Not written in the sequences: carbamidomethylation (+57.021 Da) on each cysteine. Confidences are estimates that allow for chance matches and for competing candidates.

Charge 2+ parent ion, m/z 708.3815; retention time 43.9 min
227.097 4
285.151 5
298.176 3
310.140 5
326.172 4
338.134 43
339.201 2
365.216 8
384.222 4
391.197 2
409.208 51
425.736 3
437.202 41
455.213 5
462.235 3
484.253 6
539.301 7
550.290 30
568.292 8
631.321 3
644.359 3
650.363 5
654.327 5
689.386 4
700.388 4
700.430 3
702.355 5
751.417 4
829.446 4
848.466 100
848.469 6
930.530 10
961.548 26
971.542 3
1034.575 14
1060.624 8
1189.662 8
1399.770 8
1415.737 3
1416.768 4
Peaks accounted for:
| m/z | ion |
|---|---|
| 365.216 | y3+ +FAK |
| 650.363 | y5+ +VW |
| 751.417 | y6+ +T |
| 848.466 | y7+ +P |
| 961.548 | y8+ +L |
| 1060.624 | y9+ +V |
| 1189.662 | y10+ +E |
| 455.213 | b4+ |
| 568.292 | b5+ +L |
| 338.134 | b3-H2O+ |
| 437.202 | b4-H2O+ |
| 550.290 | b5-H2O+ |
| 298.176 | internal PTV |
| 326.172 | internal PEV |
| 484.253 | internal PTVW |
| 631.321 | internal PTVWF |
Leading candidate: EPEVLPTVWFAK
Match confidence: confident
Modified residues: none | Molecular formula: C69H102N14O18 | Mass error: -0.9 ppm | Bond coverage: 7 of 11 | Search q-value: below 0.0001 | Source protein: Deoxyguanosinetriphosphate triphosphohydrolase-like protein (CCNA_02087, B8GX62) | Position in protein: 344-355 | Neutral mass: 1414.748 Da

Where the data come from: The sample comes from Caulobacter vibrioides NA1000. The proteins had been digested by trypsin. Data acquired on timsTOF Pro.